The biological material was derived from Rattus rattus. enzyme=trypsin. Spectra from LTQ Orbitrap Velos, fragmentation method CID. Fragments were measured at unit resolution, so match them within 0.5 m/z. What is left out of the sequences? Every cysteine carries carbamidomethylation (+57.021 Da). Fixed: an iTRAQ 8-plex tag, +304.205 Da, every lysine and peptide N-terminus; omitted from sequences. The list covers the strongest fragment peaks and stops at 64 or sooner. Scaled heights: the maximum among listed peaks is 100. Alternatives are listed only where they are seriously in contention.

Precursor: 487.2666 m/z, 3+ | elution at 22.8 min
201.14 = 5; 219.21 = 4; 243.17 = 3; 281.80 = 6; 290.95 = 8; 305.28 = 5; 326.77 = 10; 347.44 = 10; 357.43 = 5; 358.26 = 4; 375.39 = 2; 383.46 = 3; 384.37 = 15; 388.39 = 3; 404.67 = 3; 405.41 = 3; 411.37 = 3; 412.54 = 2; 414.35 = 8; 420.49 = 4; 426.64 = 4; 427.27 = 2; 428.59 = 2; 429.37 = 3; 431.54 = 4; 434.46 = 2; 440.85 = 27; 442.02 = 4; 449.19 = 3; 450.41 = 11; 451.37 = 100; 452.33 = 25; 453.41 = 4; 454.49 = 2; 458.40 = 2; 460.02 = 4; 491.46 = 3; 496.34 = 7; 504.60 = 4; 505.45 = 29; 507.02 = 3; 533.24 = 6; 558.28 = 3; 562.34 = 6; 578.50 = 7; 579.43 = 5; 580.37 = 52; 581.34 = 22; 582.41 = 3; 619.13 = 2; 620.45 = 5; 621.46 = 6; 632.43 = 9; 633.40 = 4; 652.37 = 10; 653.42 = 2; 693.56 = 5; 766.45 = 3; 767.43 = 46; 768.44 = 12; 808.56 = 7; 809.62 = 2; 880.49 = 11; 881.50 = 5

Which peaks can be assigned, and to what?
326.77  b3++
347.44  y3++
384.37  b4++
451.37  y1
505.45  b6++
580.37  y2
652.37  b3
653.42  b3 M+1
693.56  y3
767.43  b4
768.44  b4 M+1
808.56  y4
809.62  y4 M+1
880.49  b5
881.50  b5 M+1

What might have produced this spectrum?
M[Oxidation]EADLEK
Conf.: 99%

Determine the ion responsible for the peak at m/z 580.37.
Ion: y2. m/z: 580.37. Corresponds to the last 2 residues (EK), charge 1+.

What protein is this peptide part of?
Glutamine--tRNA ligase (Qars1, Q66H61, Rattus norvegicus), residues 181 to 187; number of other genes with the same peptide: 1.

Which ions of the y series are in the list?
y1, y2, y3 and y4.

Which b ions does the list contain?
b3, b4, b5 and b6.